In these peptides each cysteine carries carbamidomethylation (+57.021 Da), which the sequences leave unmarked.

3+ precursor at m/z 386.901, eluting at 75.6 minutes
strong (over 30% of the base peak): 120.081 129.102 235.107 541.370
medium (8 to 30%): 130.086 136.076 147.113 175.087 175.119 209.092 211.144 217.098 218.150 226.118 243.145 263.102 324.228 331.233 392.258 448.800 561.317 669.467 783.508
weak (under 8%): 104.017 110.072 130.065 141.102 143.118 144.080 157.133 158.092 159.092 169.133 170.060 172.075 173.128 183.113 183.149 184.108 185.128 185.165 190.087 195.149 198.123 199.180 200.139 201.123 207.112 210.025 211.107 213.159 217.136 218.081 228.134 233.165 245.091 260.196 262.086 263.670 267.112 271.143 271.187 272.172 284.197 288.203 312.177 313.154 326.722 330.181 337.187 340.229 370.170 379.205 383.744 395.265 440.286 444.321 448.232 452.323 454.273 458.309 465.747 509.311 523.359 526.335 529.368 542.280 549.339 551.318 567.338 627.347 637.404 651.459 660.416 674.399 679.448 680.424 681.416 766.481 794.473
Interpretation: DFINKPILAK
ID confidence: 0.99
Also possible: nothing close
Modifications: none; Formula: C55H91N13O14; Calculated monoisotopic mass: 1157.6808 Da; Protein match: Phospholipase D1 (Pld1, Q9Z280); Residues: 1018-1027; Precursor neutral mass: 1157.681 Da; Order not shown by the fragments: D1-F2
Fragment matches: 120.081 (immonium F) | 129.102 (y1-H2O) | 130.086 (y1-NH3) | 147.113 (y1) | 157.133 (internal-LA-CO) | 183.149 (internal-PI-CO) | 185.128 (internal-LA) | 200.139 (y2-H2O) | 201.123 (y2-NH3) | 211.144 (internal-PI) | 218.150 (y2) | 228.134 (internal-IN) | 235.107 (a2) | 243.145 (internal-NK) | 245.091 (b2-H2O) | 263.102 (b2) | 271.187 (y5²⁺) | 324.228 (internal-PIL) | 326.722 (y6-NH3²⁺) | 331.233 (y3) | 383.744 (y7-NH3²⁺) | 392.258 (y7²⁺) | 395.265 (internal-PILA) | 440.286 (y8-NH3²⁺) | 444.321 (y4) | 448.800 (y8²⁺) | 452.323 (internal-KPIL) | 541.370 (y5) | 669.467 (y6) | 766.481 (y7-NH3) | 783.508 (y7)

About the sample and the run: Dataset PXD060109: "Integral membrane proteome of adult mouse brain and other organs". The analysed material came from Mus musculus. The sample: genotype: wild type; material: lung; extract: integral membrane fraction (carbonate-extracted); time: adult. Proteolysis: trypsin.